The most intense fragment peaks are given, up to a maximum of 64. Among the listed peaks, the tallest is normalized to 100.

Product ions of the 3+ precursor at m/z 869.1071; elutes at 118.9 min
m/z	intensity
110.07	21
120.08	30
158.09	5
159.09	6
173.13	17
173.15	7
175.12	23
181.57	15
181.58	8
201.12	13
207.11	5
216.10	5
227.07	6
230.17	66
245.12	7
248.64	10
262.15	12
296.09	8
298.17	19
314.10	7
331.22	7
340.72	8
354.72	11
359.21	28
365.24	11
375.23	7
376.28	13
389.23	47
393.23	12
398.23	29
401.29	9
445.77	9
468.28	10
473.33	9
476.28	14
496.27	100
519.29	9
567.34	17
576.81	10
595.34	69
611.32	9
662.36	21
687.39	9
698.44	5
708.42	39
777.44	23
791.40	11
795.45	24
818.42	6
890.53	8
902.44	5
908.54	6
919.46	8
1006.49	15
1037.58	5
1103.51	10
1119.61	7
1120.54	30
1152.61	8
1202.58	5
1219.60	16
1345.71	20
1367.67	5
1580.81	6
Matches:
* [TMT6plex]-EHVISIEDSFVNSQEWTLSR - 0.99
Monoisotopic mass: 2604.3023 Da
Explained intensity: 83%
Backbone bonds with an ion: 18 of 19
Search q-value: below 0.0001
Interpreted peaks:
110.07	Imm-H
120.08	Imm-F
158.09	y1-NH3
159.09	Imm-W
173.13	IS-CO internal
175.12	y1
201.12	IS internal
216.10	SQ internal
230.17	whole tag
245.12	y2-NH3
248.64	b2^2
262.15	y2
298.17	b3^2
331.22	a1
354.72	b4^2
359.21	b1
375.23	y3
389.23	b5-H2O^2
398.23	b5^2
445.77	b6-H2O^2
468.28	a2
476.28	y4
496.27	b2
519.29	b7^2
567.34	a3
576.81	b8^2
595.34	b3
611.32	b9-H2O^2
662.36	y5
708.42	b4
777.44	b5-H2O
791.40	y6
795.45	b5
890.53	b6-H2O
902.44	y7-NH3
908.54	b6
919.46	y7
1006.49	y8
1037.58	b7
1103.51	y9-NH3
1120.54	y9
1152.61	b8
1202.58	y10-NH3
1219.60	y10
Looks chimeric with: [TMT6plex]-YPEAQFVASDILR (2+), giving y3 401.29, b5 818.42, y10 1119.61, y12 1345.71

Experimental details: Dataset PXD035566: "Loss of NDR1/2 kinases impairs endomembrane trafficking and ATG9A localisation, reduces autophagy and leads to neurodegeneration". The sample derives from Mus musculus. Recorded for this sample: strain: C57BL/6J background; material: hippocampus; time: postnatal day 20; extract: total proteome (phospho-enrichment flow-through), high-pH reversed-phase fraction; tmt mix: 5 control and 5 Ndr1/2 double knockout hippocampi; fraction: high-pH fraction 4. Proteolytic enzyme: trypsin. For these measurements the instrument was Orbitrap Eclipse and fragmentation was done by HCD.